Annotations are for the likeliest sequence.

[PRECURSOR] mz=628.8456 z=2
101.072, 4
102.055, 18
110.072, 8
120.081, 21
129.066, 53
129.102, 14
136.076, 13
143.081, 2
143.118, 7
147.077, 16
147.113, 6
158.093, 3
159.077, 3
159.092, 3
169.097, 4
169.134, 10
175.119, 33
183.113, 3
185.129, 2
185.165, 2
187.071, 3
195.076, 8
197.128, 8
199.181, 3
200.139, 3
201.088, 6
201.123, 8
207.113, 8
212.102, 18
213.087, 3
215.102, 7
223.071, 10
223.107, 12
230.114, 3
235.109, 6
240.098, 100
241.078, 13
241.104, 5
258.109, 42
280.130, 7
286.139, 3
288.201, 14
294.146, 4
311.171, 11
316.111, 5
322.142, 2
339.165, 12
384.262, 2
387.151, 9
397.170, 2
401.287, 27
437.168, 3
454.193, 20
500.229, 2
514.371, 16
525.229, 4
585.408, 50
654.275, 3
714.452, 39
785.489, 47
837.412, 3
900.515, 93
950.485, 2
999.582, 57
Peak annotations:
y1	175.119
y2	288.201
y3	401.287
y4	514.371
y5	585.408
y6	714.452
y7	785.489
y8	900.515
y9	999.582
b2	258.109
y1-NH3	158.093
y3-NH3	384.262
b2-H2O	240.098
b3-H2O	339.165
b4-H2O	454.193
b5-H2O	525.229
b6-H2O	654.275
a1	102.055
a2	230.114
internal DA-CO	159.077
internal AI	185.129
internal DA	187.071
internal AE	201.088
internal VD	215.102
internal VDA	286.139
internal DAE	316.111
internal DAEA	387.151
imm. Q	101.072
Assignment: EQVDAEAILLR
Confidence in the match: confident, 99%
Competing matches: none in contention
Molecular formula: C54H93N15O19
Calculated mass: 1255.6772 Da
Precursor mass error: -0.5 ppm
Explained intensity: 67%
Cleavages seen: 9 of 10
Observed mass: 1255.677 Da
Residues whose order the peaks leave open: E1-Q2

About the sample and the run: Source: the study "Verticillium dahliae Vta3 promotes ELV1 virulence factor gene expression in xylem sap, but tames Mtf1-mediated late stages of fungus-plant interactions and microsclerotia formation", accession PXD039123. The biological source of the sample is Verticillium dahliae JR2. Proteins were proteolysed with trypsin. Measurements were performed with Q Exactive HF as the instrument. Note that fragments of known charge are reported as if singly charged.